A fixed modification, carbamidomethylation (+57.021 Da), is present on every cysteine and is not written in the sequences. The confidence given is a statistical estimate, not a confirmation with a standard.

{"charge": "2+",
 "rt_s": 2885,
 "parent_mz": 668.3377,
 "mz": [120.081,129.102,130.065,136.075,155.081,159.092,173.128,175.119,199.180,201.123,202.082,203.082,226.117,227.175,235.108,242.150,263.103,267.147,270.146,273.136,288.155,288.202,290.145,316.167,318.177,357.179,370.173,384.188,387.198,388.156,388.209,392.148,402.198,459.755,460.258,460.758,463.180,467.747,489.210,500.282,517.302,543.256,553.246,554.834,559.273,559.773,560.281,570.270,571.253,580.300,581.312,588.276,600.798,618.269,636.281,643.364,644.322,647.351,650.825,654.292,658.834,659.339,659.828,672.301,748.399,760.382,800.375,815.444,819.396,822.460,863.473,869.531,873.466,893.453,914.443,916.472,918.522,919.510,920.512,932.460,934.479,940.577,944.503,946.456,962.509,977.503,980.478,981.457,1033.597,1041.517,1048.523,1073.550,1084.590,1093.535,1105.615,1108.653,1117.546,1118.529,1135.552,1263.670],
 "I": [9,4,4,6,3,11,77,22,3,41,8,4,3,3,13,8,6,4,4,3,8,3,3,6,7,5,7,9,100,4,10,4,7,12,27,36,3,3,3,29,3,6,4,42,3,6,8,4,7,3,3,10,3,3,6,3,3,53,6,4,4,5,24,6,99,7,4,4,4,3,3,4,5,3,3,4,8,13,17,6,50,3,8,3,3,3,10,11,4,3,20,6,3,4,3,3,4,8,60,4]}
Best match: SISNWTFIPDR
Confidence: 99%
Formula: C61H90N16O18 | Calculated monoisotopic mass: 1334.6619 Da | Matched intensity: 63% | Precursor neutral mass: 1334.661 Da
Peak identities: immonium F 120.08; immonium W 159.09; a2 173.13; y1 175.12; b2 201.12; int SN 202.08; b3-H2O 270.15; b3 288.16; y2 290.15; y3-NH3 370.17; b4-H2O 384.19; y3 387.20; b4 402.20; y7 2+ 467.75; int SNWT 489.21; y4 500.28; y9-H2O 2+ 559.27; a5 560.28; b5-H2O 570.27; b5-NH3 571.25; b5 588.28; y5 647.35; p-H2O 2+ 659.34; p-NH3 2+ 659.83; b6-NH3 672.30; y6 748.40; y7-H2O 916.47; b8-NH3 932.46; y7 934.48; y8 1048.52; y9-H2O 1117.55; y9-NH3 1118.53; y9 1135.55

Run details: The fragments were produced by HCD. Material: synthetic peptides.